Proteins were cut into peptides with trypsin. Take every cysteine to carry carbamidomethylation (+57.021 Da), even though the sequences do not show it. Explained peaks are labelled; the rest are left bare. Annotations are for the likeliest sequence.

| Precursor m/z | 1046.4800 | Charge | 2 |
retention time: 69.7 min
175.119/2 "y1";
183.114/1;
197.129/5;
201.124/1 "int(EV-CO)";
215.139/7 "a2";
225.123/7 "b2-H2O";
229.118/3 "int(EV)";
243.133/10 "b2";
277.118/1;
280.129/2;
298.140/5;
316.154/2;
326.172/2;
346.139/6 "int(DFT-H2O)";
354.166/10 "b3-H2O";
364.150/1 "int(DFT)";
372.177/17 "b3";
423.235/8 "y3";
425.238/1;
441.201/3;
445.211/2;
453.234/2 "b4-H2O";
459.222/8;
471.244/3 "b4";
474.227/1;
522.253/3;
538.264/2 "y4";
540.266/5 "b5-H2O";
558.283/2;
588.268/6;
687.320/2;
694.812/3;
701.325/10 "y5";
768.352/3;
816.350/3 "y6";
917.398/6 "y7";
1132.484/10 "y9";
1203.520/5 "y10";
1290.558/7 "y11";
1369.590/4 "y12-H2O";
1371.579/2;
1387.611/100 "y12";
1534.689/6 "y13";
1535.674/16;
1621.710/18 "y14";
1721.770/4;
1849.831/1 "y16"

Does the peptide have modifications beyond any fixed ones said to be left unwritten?
None to report.

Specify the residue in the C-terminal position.
That is arginine (R).

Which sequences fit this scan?
EIEVSFPSASQTDYDFTR
Probability correct: 99%
Could also be: n/a

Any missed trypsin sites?
No site was missed.

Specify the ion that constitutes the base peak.
The m/z 1387.611 peak is y12, meaning the last 12 residues (PSASQTDYDFTR), charge 1+.

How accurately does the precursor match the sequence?
That is an error of +1.0 ppm, since the calculated m/z is 1046.4789.